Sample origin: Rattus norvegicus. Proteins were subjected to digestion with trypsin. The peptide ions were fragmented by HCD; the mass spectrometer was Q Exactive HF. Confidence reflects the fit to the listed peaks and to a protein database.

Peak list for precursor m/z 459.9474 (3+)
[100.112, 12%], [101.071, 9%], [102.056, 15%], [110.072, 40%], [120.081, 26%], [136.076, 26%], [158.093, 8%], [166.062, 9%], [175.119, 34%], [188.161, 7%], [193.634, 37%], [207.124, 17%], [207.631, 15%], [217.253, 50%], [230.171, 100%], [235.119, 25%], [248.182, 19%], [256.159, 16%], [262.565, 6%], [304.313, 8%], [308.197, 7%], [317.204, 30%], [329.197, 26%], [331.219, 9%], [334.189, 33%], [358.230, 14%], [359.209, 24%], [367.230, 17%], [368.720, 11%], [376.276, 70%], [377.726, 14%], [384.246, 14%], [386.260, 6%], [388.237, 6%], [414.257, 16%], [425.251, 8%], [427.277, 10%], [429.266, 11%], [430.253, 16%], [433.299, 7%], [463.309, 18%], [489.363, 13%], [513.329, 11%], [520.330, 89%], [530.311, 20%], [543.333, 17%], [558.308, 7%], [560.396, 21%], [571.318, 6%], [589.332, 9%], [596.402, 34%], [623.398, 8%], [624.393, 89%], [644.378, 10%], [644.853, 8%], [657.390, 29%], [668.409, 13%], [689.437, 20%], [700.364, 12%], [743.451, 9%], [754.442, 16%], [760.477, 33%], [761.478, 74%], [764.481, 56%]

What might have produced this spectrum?
  (tmt)-SPPIPHGSK(tmt), firm, 99%

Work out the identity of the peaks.
- cleaved tag, 230.171
- y3, 520.330
- b4, 624.393
- y1, 376.276
- imm H, 110.072
- a4, 596.402
- b1, 317.204
- y4, 657.390
- y4(2+), 329.197
- y2, 463.309
- y5, 754.442
- b2, 414.257
- y5(2+), 377.726
- y5-18(2+), 368.720
- internal PPI, 308.197
- a2, 386.260

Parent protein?
1,4-alpha-glucan branching enzyme (Gbe1, A0A0G2JTB2), residues 133 to 141.